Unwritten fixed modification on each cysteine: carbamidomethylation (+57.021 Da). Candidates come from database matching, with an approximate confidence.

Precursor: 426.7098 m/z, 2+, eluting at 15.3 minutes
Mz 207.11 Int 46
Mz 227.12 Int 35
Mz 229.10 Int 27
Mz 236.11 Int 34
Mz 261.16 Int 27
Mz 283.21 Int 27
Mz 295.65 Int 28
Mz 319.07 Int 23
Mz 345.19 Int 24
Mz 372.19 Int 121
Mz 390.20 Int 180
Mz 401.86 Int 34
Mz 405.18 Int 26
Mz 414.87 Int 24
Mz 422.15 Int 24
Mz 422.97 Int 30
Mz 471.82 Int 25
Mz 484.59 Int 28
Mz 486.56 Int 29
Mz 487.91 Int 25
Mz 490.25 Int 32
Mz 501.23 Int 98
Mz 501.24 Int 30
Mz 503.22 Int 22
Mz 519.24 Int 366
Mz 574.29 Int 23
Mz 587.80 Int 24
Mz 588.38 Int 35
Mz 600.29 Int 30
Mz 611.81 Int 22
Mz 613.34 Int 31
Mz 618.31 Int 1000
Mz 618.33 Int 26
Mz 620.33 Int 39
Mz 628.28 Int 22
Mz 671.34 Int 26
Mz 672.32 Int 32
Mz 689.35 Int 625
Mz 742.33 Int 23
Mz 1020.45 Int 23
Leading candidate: YAVEENK
How sure: 99%
Mods: none; Theoretical neutral mass: 851.4025 Da; Intensity explained: 76%; Backbone bonds with an ion: 5 of 6; Protein match: Tetratricopeptide repeat protein (NEF87_002794, A0ABY6HSM3); Protein positions: 335-341; Organism: Candidatus Lokiarchaeum; Residues the ladder does not order: N6-K7
Interpreted peaks:
a2+	207.11
y2+	261.16
y3-H2O+	372.19
y3+	390.20
y4-H2O+	501.23
y4+	519.24
y5-H2O+	600.29
y5+	618.31
y6-H2O+	671.34
y6-NH3+	672.32
y6+	689.35

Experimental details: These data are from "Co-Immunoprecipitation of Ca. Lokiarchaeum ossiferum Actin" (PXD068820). The sample was sourced from Candidatus Lokiarchaeum ossiferum. Sample conditions: material: formaldehyde-crosslinked cell lysate; treatment: anti-Lokiactin antibody pull-down; extract: immunoprecipitation, on-bead digest. Peptides were produced with trypsin as the protease. Run on timsTOF HT.